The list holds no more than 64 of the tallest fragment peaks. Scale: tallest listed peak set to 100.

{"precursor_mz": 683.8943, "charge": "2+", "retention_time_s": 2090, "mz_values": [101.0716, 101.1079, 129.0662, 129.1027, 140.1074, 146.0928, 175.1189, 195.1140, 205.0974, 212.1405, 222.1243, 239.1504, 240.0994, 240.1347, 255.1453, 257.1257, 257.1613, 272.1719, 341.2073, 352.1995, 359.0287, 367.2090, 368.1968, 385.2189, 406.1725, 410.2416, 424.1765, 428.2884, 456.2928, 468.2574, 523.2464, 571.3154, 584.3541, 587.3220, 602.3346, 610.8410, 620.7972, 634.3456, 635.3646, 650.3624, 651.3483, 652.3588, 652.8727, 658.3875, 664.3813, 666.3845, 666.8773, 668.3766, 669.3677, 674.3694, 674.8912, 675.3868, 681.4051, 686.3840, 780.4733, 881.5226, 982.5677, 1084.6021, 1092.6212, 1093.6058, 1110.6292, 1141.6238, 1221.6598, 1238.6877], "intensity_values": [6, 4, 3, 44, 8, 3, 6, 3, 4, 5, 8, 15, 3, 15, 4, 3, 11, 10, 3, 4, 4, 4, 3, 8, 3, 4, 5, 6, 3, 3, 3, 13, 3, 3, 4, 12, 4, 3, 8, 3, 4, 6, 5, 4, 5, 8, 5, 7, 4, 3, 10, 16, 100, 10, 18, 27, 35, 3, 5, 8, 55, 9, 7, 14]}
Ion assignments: [(175.1189, "y1"), (272.1719, "y2"), (456.2928, "y3"), (584.3541, "y4"), (681.4051, "y5"), (341.2073, "y5++"), (780.4733, "y6"), (881.5226, "y7"), (982.5677, "y8"), (1110.6292, "y9"), (1238.6877, "y10"), (257.1613, "b2"), (385.2189, "b3"), (686.3840, "b6"), (255.1453, "y2-NH3"), (664.3813, "y5-NH3"), (1092.6212, "y9-H2O"), (1093.6058, "y9-NH3"), (1221.6598, "y10-NH3"), (610.8410, "y10-H2O++"), (239.1504, "b2-H2O"), (240.1347, "b2-NH3"), (367.2090, "b3-H2O"), (368.1968, "b3-NH3"), (468.2574, "b4-H2O"), (668.3766, "b6-H2O"), (101.1079, "a1"), (658.3875, "a6"), (674.8912, "p-H2O++"), (675.3868, "p-NH3++"), (257.1257, "internal-QQ"), (410.2416, "internal-PQK(prop)"), (101.0716, "Imm-Q")]
Best hit: KQQTTVPQK(prop)PR
P(correct): 0.90
Modified residues: propionylation on K9
Elemental formula: C59H103N19O18
Precursor error: +0.9 ppm
Explained intensity: 70%
Backbone bonds with an ion: 10 of 10
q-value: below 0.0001
Source protein: Polymerase delta-interacting protein 3 (POLDIP3, Q9BY77)
Precursor neutral mass: 1365.774 Da

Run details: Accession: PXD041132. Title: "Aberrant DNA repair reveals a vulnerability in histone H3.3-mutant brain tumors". Organism(s): Homo sapiens. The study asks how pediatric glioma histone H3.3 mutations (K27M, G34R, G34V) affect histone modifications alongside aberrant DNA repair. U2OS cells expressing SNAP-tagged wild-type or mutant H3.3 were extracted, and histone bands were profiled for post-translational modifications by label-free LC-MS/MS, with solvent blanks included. Sample details: strain: U2OS; material: cells (histone gel bands from total extract). The enzyme used for digestion was trypsin. Acquired on Q Exactive HF with HCD.